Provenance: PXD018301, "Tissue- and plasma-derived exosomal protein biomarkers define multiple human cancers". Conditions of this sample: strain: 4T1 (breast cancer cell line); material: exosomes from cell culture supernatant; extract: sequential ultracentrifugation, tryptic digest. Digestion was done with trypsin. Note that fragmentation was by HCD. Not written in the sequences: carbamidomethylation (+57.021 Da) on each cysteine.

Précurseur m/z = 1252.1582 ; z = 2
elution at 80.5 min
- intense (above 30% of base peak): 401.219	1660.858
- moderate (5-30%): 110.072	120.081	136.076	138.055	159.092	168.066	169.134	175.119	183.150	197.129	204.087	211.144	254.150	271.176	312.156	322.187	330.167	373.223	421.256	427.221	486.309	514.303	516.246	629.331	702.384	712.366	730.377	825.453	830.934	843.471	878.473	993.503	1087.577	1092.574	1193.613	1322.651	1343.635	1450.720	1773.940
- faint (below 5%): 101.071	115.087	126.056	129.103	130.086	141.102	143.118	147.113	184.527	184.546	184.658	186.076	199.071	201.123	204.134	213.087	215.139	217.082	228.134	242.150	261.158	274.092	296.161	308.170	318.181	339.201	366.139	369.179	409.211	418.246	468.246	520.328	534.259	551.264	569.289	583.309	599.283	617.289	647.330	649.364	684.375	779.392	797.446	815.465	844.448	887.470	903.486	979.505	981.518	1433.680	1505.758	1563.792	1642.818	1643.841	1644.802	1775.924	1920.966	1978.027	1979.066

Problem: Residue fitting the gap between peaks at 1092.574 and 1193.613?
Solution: The separation is 101.039, consistent with threonine (T) at residue mass 101.048.

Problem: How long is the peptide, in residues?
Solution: It contains 22 residues.

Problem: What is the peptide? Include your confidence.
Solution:
1) DTLPVGFIPIQETVDTQEVVFR (prob. 99%)

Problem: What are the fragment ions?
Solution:
- 101.071: immonium Q
- 120.081: immonium F
- 169.134: internal PV-CO
- 175.119: y1
- 183.150: internal LP-CO
- 197.129: internal PV
- 199.071: b2-H2O
- 201.123: internal TV
- 211.144: internal LP
- 215.139: internal TL
- 217.082: b2
- 242.150: internal IQ
- 254.150: internal PVG
- 261.158: internal FI
- 312.156: b3-H2O
- 318.181: internal GFI
- 322.187: y2
- 330.167: b3
- 339.201: internal PIQ
- 401.219: internal PVGF
- 409.211: b4-H2O
- 421.256: y3
- 427.221: b4
- 468.246: internal PIQE
- 514.303: internal PVGFI
- 520.328: y4
- 569.289: internal PIQET
- 583.309: b6
- 649.364: y5
- 702.384: a7
- 712.366: b7-H2O
- 730.377: b7
- 815.465: a8
- 825.453: b8-H2O
- 830.934: y14²⁺
- 843.471: b8
- 878.473: y7
- 887.470: y15²⁺
- 993.503: y8
- 1087.577: y19²⁺
- 1092.574: y9
- 1193.613: y10
- 1322.651: y11
- 1433.680: y12-NH3
- 1450.720: y12
- 1563.792: y13
- 1643.841: y14-NH3
- 1660.858: y14
- 1773.940: y15
- 1978.027: y17